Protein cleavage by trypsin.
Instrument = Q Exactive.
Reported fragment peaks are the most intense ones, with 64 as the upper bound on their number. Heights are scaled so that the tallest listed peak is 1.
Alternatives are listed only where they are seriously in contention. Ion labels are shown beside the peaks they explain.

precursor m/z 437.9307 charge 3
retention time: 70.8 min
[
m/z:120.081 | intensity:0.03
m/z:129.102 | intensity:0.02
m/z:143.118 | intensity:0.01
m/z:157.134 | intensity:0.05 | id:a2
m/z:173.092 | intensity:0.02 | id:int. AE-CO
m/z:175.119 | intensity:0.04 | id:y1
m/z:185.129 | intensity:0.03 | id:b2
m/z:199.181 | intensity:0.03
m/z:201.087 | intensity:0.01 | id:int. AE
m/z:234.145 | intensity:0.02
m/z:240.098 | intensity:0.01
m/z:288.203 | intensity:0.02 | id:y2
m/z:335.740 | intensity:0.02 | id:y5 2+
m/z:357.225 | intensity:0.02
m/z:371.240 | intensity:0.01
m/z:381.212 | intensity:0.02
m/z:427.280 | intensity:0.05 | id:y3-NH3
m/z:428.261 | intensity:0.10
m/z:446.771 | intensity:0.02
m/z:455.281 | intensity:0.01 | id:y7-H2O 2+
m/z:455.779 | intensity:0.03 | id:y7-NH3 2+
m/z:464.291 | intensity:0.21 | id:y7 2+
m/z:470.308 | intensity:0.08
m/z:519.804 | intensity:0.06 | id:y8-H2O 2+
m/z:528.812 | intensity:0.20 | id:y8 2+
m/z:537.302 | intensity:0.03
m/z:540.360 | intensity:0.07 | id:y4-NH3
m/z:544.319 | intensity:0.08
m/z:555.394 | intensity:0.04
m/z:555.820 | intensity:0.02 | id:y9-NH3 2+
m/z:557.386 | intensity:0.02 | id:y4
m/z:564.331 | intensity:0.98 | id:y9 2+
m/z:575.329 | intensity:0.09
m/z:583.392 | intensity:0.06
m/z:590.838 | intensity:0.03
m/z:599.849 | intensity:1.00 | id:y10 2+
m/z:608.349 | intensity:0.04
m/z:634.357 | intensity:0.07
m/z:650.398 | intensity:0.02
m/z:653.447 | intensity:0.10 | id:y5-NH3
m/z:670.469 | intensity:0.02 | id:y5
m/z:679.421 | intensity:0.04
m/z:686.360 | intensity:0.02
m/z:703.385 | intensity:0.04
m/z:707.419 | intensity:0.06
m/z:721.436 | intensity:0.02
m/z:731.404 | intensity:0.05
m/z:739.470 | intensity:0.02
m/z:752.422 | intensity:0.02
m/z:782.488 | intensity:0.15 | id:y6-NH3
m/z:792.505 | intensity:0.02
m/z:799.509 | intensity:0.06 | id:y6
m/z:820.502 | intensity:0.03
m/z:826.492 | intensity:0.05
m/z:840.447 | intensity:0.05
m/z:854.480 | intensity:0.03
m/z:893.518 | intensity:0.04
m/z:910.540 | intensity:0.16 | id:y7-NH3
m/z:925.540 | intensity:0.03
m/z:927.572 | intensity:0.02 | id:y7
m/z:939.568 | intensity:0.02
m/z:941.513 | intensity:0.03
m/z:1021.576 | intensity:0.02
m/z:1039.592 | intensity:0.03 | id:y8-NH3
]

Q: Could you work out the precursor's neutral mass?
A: 1310.770 Da, i.e. (m/z − 1.00728) × 3.

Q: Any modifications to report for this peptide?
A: No modifications to list.

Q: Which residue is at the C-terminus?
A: That is arginine (R).

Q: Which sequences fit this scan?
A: LAAEQELIRLR
Estimated probability: 0.99

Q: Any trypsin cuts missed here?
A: Yes, 1; the enzyme did not cut after R9.

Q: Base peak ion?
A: The ion y10 2+ gives the peak at m/z 599.849; it corresponds to the last 10 residues (AAEQELIRLR), charge 2+.